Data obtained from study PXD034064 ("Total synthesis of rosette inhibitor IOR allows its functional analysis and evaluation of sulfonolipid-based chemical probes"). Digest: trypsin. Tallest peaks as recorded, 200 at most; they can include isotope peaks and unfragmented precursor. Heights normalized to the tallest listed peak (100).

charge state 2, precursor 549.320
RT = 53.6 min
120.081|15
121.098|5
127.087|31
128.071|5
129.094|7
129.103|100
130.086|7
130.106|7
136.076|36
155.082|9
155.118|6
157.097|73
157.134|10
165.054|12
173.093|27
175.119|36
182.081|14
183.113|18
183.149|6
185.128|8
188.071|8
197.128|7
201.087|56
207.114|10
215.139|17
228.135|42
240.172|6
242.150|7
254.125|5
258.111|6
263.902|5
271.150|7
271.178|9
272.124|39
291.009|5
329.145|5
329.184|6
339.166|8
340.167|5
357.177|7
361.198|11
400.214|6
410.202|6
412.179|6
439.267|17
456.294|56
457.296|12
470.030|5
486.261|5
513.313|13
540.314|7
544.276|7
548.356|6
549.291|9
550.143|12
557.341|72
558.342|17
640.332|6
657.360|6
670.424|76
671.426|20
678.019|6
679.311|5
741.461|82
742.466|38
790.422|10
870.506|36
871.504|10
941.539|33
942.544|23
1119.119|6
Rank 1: GVAEAITPLAR, probability 99%
Theoretical neutral mass: 1096.6241 Da
Explained intensity: 72%
Backbone bonds with an ion: 7 of 10
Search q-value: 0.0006
Protein match: Dynein heavy chain, cytoplasmic (PTSG_05192, F2UAS2)
Organism: Salpingoeca rosetta
Matched peaks:
  129.103 a2
  130.106 a2 isotope
  157.097 b2
  157.134 internal AI-CO
  173.093 internal AE-CO
  175.119 y1
  185.128 internal AI
  197.128 internal IT-H2O
  201.087 internal AE
  215.139 internal IT
  228.135 b3
  272.124 internal AEA
  329.184 a4
  339.166 b4-H2O
  357.177 b4
  410.202 b5-H2O
  439.267 y4-NH3
  456.294 y4
  457.296 y4 isotope
  540.314 p-H2O^2
  557.341 y5
  558.342 y5 isotope
  670.424 y6
  671.426 y6 isotope
  741.461 y7
  742.466 y7 isotope
  870.506 y8
  871.504 y8 isotope
  941.539 y9
  942.544 y9 isotope